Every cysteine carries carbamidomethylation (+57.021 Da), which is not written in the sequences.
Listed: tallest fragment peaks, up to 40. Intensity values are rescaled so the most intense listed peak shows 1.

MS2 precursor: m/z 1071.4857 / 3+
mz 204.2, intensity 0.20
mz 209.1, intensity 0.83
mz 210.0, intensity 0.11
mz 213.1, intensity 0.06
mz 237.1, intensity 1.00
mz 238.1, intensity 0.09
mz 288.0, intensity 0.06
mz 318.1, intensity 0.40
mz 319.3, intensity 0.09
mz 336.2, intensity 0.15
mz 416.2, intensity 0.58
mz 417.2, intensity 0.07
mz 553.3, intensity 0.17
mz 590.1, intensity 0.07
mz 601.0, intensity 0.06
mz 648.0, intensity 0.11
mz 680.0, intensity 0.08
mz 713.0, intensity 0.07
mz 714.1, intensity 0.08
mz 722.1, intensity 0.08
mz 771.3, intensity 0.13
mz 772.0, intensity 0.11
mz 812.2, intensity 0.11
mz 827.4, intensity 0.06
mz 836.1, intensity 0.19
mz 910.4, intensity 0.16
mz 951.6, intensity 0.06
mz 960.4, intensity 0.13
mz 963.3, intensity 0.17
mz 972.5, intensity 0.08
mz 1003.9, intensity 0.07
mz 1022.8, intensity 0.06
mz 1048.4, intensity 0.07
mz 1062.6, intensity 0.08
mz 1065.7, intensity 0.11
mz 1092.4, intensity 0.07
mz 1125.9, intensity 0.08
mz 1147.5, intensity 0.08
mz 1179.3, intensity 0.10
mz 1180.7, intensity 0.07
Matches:
1. HVVSEAGRPDVFFTEFTNSESYCHPDGK, probability 99%
Modified residues: only the fixed ones
Chemical formula: C141H202N38O47S
Theoretical neutral mass: 3211.4305 Da
Error: +1.5 ppm
Explained intensity: 80%
From protein: Probable tRNA-dihydrouridine synthase 2 (dus2, O31546)
Species: Bacillus subtilis
Observed mass: 3211.435 Da
Order taken from the database: H1-V2, S4-D10, F13-T14, T17-N18, S21-C23, P25-D26, G27-K28
Peak annotations:
mz 204.2, intensity 0.20, assignment y2
mz 209.1, intensity 0.83, assignment a2
mz 210.0, intensity 0.11, assignment n/a
mz 213.1, intensity 0.06, assignment n/a
mz 237.1, intensity 1.00, assignment b2
mz 238.1, intensity 0.09, assignment n/a
mz 288.0, intensity 0.06, assignment n/a
mz 318.1, intensity 0.40, assignment b3-H2O
mz 319.3, intensity 0.09, assignment n/a
mz 336.2, intensity 0.15, assignment b3
mz 416.2, intensity 0.58, assignment y4
mz 417.2, intensity 0.07, assignment y4 isotope
mz 553.3, intensity 0.17, assignment y5
mz 590.1, intensity 0.07, assignment y10++
mz 601.0, intensity 0.06, assignment n/a
mz 648.0, intensity 0.11, assignment b12++
mz 680.0, intensity 0.08, assignment n/a
mz 713.0, intensity 0.07, assignment n/a
mz 714.1, intensity 0.08, assignment n/a
mz 722.1, intensity 0.08, assignment n/a
mz 771.3, intensity 0.13, assignment y13++
mz 772.0, intensity 0.11, assignment b14++
mz 812.2, intensity 0.11, assignment n/a
mz 827.4, intensity 0.06, assignment n/a
mz 836.1, intensity 0.19, assignment y14++ or b15++
mz 910.4, intensity 0.16, assignment b16++
mz 951.6, intensity 0.06, assignment n/a
mz 960.4, intensity 0.13, assignment b17++ or y16++
mz 963.3, intensity 0.17, assignment y8
mz 972.5, intensity 0.08, assignment n/a
mz 1003.9, intensity 0.07, assignment b26+++
mz 1022.8, intensity 0.06, assignment n/a
mz 1048.4, intensity 0.07, assignment b10
mz 1062.6, intensity 0.08, assignment n/a
mz 1065.7, intensity 0.11, assignment prec-H2O+++
mz 1092.4, intensity 0.07, assignment y9
mz 1125.9, intensity 0.08, assignment b20++
mz 1147.5, intensity 0.08, assignment b11
mz 1179.3, intensity 0.10, assignment y10
mz 1180.7, intensity 0.07, assignment n/a

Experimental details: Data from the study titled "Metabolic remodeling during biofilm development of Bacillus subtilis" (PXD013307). The sample comes from Bacillus subtilis subsp. subtilis NCIB 3610 = ATCC 6051 = DSM 10. Recorded for this sample: strain: NCIB 3610; material: pellicle biofilm cells; time: 28 h. enzyme=trypsin. The fragmentation method was HCD. Low-resolution MS/MS; allow 0.5 m/z on fragment masses.